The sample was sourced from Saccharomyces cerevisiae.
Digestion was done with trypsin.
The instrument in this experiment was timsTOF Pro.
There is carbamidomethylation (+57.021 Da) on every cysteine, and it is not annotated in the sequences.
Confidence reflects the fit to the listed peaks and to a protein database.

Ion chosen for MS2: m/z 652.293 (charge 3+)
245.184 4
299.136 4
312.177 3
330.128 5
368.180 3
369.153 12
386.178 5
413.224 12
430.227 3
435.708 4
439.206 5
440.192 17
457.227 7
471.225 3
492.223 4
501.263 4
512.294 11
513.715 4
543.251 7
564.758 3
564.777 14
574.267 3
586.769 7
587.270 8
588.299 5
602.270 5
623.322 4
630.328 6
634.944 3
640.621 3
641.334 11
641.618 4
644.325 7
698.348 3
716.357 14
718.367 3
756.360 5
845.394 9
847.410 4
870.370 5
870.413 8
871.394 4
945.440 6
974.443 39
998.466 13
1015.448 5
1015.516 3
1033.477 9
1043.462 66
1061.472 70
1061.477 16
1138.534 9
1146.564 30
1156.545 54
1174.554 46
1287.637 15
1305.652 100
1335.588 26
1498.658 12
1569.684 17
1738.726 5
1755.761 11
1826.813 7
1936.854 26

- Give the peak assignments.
  y2 312.177; y3 413.224; y4 512.294; y5 641.334; y6 756.360; y7 870.413; y7²⁺ 435.708; y8²⁺ 471.225; y9 998.466; y10²⁺ 543.251; y11²⁺ 586.769; y12 1335.588; y13 1498.658; y14 1569.684; y15 1755.761; y16 1826.813; b3 386.178; b4 457.227; b7 870.370; y5-H2O 623.322; y15-NH3 1738.726; b3-NH3 369.153; b4-H2O 439.206; b4-NH3 440.192; b5-H2O 602.270; int(AWAY) 492.223; y11²⁺ M+1 587.270

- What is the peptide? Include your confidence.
  QAWAYYSSGANDEVTHR - very strong, 99%

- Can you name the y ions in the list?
  y2, y3, y4, y5, y6, y7, y8, y9, y10, y11, y12, y13, y14, y15 and y16.

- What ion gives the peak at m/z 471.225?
  Peak m/z 471.225 -> y8²⁺: the last 8 residues (ANDEVTHR), charge 2+.

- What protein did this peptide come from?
  L-lactate dehydrogenase (cytochrome) (CYB2, P00175), residues 219 to 235.

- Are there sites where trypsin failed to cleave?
  None present.